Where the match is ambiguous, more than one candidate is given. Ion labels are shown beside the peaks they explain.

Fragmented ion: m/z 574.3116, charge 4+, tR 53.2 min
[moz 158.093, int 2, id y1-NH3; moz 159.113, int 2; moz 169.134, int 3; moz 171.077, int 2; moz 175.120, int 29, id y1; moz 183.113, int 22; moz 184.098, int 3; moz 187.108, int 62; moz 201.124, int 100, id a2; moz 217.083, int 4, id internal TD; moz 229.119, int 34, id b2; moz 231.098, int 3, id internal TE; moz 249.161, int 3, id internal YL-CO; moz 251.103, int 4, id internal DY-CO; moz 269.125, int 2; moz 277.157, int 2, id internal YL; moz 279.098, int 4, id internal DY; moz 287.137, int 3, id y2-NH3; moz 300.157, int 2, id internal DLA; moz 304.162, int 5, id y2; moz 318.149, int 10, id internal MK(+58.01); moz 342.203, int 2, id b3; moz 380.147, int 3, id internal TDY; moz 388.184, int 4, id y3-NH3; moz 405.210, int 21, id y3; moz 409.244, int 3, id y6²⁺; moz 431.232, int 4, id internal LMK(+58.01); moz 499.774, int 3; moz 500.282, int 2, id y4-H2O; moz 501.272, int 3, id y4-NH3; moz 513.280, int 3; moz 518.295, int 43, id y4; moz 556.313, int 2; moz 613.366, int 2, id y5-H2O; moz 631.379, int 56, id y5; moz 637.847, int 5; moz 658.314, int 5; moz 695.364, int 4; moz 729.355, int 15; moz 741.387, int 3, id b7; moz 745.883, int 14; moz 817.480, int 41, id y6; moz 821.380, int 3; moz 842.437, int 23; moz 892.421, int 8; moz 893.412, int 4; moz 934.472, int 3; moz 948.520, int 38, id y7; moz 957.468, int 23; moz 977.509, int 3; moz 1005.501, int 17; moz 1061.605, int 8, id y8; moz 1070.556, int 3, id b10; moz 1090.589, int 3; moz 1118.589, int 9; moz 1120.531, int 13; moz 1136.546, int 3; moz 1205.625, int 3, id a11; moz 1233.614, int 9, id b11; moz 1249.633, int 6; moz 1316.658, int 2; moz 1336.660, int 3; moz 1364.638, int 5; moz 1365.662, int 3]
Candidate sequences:
1. LDLAGRDLTDYLMK(+58.01)ILTER [0.75]
Precursor neutral mass: 2293.217 Da

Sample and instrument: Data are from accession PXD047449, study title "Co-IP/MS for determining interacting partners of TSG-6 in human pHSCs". The origin of the sample is Homo sapiens. Protease used: trypsin. Tandem mass spectra were obtained on Orbitrap Fusion by means of HCD fragmentation.